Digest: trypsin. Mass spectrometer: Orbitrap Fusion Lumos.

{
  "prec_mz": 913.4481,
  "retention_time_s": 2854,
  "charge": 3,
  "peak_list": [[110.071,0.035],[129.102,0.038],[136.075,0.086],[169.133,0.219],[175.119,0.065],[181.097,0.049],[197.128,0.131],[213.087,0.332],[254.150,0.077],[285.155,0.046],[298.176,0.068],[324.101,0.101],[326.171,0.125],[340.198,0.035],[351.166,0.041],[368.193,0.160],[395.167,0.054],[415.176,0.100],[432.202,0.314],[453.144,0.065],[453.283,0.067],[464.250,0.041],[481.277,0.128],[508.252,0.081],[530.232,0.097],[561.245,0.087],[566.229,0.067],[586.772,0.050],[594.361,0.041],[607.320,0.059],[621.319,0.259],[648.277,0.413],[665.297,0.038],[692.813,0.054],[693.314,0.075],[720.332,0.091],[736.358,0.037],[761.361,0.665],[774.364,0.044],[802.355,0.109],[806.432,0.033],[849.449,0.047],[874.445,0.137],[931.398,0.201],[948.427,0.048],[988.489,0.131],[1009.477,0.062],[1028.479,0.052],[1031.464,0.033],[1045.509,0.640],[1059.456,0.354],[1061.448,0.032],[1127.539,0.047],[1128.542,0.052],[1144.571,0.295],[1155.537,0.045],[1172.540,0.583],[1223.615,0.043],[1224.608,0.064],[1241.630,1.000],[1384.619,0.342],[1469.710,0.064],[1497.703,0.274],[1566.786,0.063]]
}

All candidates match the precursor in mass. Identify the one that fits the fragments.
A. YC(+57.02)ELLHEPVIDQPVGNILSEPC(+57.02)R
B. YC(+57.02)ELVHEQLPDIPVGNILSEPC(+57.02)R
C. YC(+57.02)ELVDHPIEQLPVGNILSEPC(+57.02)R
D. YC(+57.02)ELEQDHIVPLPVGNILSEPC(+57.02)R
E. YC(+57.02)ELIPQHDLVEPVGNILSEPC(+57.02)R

Candidate B. Matches (b and y ions) = 15 for A, 25 for B, 19 for C, 17 for D and 15 for E.

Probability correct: 99%
Ion assignments: 175.119: y_1 | 432.202: y_3 | 561.245: y_4 | 648.277: y_5 | 761.361: y_6 | 874.445: y_7 | 988.489: y_8 | 1045.509: y_9 | 1144.571: y_10 | 1241.630: y_11 | 621.319: y_11^2 | 1566.786: y_14 | 324.101: b_2 | 453.144: b_3 | 566.229: b_4 | 665.297: b_5 | 802.355: b_6 | 931.398: b_7 | 1059.456: b_8 | 530.232: b_8^2 | 1172.540: b_9 | 586.772: b_9^2 | 1384.619: b_11 | 692.813: b_11^2 | 1497.703: b_12 | 415.176: y_3-17 | 1028.479: y_9-17 | 1223.615: y_11-18 | 1224.608: y_11-17 | 774.364: a_6 | 1031.464: a_8 | 1469.710: a_12 | 169.133: int(PV-28) | 197.128: int(PV) | 213.087: int(PD) | 254.150: int(PVG) | 285.155: int(GNI) | 326.171: int(LPD) | 368.193: int(PVGN) | 395.167: int(HEQ) | 481.277: int(PVGNI) | 508.252: int(HEQL) | 594.361: int(PVGNIL) | 110.071: imm. H | 136.075: imm. Y | 693.314: b_11^2 M+1